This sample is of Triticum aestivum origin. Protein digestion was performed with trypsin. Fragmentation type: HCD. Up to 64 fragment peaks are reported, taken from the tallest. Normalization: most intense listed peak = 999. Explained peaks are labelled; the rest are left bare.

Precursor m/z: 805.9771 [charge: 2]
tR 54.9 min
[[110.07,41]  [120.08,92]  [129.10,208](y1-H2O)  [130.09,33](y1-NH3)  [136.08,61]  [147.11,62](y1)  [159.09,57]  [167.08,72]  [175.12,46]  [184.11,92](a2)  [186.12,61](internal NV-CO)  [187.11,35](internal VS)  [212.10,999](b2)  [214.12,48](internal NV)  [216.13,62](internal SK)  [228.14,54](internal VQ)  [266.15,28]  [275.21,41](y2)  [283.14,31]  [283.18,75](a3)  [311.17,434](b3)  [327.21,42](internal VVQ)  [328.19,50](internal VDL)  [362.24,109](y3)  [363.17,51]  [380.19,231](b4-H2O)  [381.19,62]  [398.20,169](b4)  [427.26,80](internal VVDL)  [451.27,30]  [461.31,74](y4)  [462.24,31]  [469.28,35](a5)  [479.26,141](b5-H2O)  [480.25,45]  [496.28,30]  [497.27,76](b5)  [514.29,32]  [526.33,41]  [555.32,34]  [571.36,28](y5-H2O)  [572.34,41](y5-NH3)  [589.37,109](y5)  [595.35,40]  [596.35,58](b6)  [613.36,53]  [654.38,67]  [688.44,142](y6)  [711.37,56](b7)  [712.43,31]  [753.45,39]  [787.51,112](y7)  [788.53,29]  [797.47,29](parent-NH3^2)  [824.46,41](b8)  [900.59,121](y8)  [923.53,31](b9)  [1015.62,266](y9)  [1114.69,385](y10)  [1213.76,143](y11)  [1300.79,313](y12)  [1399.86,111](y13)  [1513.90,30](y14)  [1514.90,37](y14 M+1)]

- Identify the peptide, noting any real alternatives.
  PNVSVVDLVVQVSKK 99%

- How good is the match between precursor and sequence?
  A theoretical m/z of 805.9774 puts the error at -0.4 ppm.

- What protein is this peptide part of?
  Glyceraldehyde-3-phosphate dehydrogenase (CFC21_017810, A0A9R1J303), residues 303 to 317; number of other genes with the same peptide: 2.

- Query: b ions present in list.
  b2, b3, b4, b5, b6, b7, b8 and b9.